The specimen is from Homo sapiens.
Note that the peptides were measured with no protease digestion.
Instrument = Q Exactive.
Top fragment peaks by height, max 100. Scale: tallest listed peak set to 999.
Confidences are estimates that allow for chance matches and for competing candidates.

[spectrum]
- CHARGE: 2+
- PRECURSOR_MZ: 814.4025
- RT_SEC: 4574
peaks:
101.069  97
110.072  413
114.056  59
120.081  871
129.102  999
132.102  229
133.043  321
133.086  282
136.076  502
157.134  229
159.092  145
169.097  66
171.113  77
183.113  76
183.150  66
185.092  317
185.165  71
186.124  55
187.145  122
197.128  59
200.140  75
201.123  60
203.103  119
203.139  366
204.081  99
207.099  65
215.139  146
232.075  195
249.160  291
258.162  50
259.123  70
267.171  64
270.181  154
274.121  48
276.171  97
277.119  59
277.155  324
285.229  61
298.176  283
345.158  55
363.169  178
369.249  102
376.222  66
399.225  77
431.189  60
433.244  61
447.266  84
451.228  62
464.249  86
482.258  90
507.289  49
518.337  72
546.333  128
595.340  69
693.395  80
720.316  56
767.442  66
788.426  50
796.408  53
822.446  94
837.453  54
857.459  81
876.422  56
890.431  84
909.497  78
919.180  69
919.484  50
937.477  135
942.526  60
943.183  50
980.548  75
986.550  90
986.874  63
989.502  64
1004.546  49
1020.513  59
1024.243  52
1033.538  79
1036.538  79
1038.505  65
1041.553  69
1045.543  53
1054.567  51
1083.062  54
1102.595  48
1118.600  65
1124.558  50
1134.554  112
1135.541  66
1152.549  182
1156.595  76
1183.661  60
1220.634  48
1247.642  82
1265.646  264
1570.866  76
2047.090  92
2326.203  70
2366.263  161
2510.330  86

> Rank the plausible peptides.
YLVGLFEDTNLC(+57.02)AI
Chance of being right: 0.99

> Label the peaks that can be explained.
{"Imm-F": 120.081, "y1": 132.102, "Imm-C(cam)": 133.043, "Imm-Y": 136.076, "y2": 203.139, "a2": 249.160, "LVG internal": 270.181, "b2": 277.155, "y3-18": 345.158, "y3": 363.169, "b3": 376.222, "b4": 433.244, "a5": 518.337, "b5": 546.333, "b6": 693.395, "b7": 822.446, "b8": 937.477, "b9-18": 1020.513, "b9": 1038.505, "a10": 1124.558, "b10-18": 1134.554, "b10-17": 1135.541, "b10": 1152.549, "b11-18": 1247.642, "b11": 1265.646}

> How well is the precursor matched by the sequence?
The calculated m/z is 814.4054, so the error is -3.6 ppm.

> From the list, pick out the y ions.
y1, y2 and y3.

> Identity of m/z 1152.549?
The peak at m/z 1152.549 comes from b10, that is, the first 10 residues (YLVGLFEDTN), charge 1+.